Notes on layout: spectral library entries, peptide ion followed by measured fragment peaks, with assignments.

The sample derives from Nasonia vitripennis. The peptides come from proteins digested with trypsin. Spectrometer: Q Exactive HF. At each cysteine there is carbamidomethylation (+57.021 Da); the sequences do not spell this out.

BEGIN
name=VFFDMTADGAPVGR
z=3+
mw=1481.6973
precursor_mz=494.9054
mz | INTENSITY | Annotation
1057.543 | 0.04 | 
944.443 | 0.06 | 
843.450 | 0.07 | 
742.380 | 0.05 | y8
730.376 | 0.26 | 
716.405 | 0.06 | 
681.369 | 0.05 | 
671.345 | 0.14 | y7
642.330 | 0.27 | 
629.320 | 0.07 | 
614.326 | 0.04 | 
611.419 | 0.07 | 
587.302 | 0.16 | 
556.316 | 0.27 | y6
511.289 | 0.05 | 
492.245 | 0.04 | 
459.244 | 0.07 | 
428.261 | 0.84 | y4
414.231 | 0.15 | 
410.170 | 0.06 | int(FFD)
331.209 | 0.12 | y3
310.212 | 0.04 | 
306.215 | 0.26 | 
302.462 | 0.07 | 
294.180 | 0.06 | 
283.139 | 0.05 | 
260.196 | 0.05 | 
251.121 | 0.11 | 
247.142 | 0.16 | b2
246.127 | 0.22 | 
244.165 | 0.32 | 
233.164 | 0.06 | 
232.140 | 0.05 | y2
227.175 | 0.06 | 
226.154 | 0.05 | 
219.149 | 0.26 | a2
215.111 | 0.12 | y2-NH3
214.634 | 0.35 | y4^2
213.159 | 0.12 | 
211.143 | 0.14 | 
203.117 | 0.05 | 
201.123 | 0.06 | 
199.180 | 0.24 | 
197.128 | 0.20 | 
187.143 | 0.05 | 
187.070 | 0.05 | 
185.164 | 0.22 | 
183.149 | 0.19 | 
177.102 | 0.11 | 
175.118 | 0.41 | y1
169.133 | 0.17 | 
159.090 | 0.05 | 
158.091 | 0.04 | y1-NH3
157.133 | 0.06 | 
147.112 | 0.28 | 
143.118 | 0.05 | 
136.075 | 0.39 | 
130.086 | 0.15 | 
130.065 | 0.15 | 
129.102 | 0.50 | 
120.081 | 1.00 | imm F
115.086 | 0.05 | 
110.071 | 0.29 | 
104.053 | 0.20 | imm M
END
Chance of being right: 99%

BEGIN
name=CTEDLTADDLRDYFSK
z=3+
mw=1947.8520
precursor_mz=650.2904
mz | INTENSITY | Annotation
1330.624 | 0.29 | y11
1229.570 | 0.33 | y10
1158.546 | 0.24 | y9
1144.509 | 0.12 | 
1058.506 | 0.17 | 
1038.502 | 0.13 | 
1032.644 | 0.82 | 
961.605 | 0.57 | 
928.491 | 0.29 | y7
911.448 | 0.16 | 
909.477 | 0.22 | 
894.915 | 0.27 | y15^2
848.520 | 0.69 | 
844.392 | 0.63 | y14^2
835.388 | 0.25 | y14-H2O^2
810.406 | 0.15 | 
779.870 | 0.61 | y13^2
735.438 | 0.71 | 
722.357 | 0.43 | y12^2
665.814 | 0.90 | y11^2
664.399 | 0.19 | 
644.286 | 0.14 | prec-H2O^3
641.365 | 0.15 | 
640.872 | 0.21 | 
632.853 | 0.08 | 
615.288 | 0.40 | y10^2
585.854 | 0.18 | 
585.349 | 0.15 | 
546.301 | 0.15 | 
544.276 | 0.31 | y4
522.257 | 0.13 | y8^2
517.331 | 0.14 | 
506.153 | 0.22 | b4
488.145 | 0.13 | b4-H2O
464.747 | 0.46 | y7^2
451.227 | 0.25 | 
441.195 | 0.13 | 
433.215 | 0.33 | 
405.223 | 0.14 | 
381.211 | 0.17 | y3
373.116 | 0.19 | b3-H2O
346.123 | 0.16 | int(TED)
338.144 | 0.75 | 
320.133 | 0.53 | 
303.202 | 0.21 | 
267.108 | 1.00 | 
262.085 | 0.49 | b2
249.097 | 0.77 | 
244.073 | 0.32 | b2-H2O
234.144 | 0.65 | y2
234.090 | 0.77 | a2
229.118 | 0.07 | int(DL)
221.103 | 0.25 | 
217.063 | 0.14 | 
216.135 | 0.13 | y2-H2O
216.079 | 0.17 | 
201.124 | 0.22 | int(DL-CO)
189.069 | 0.45 | 
185.163 | 0.12 | 
171.075 | 0.40 | 
153.065 | 0.13 | 
147.112 | 0.47 | y1
143.081 | 0.22 | 
136.075 | 0.36 | imm Y
END
Chance of being right: 99%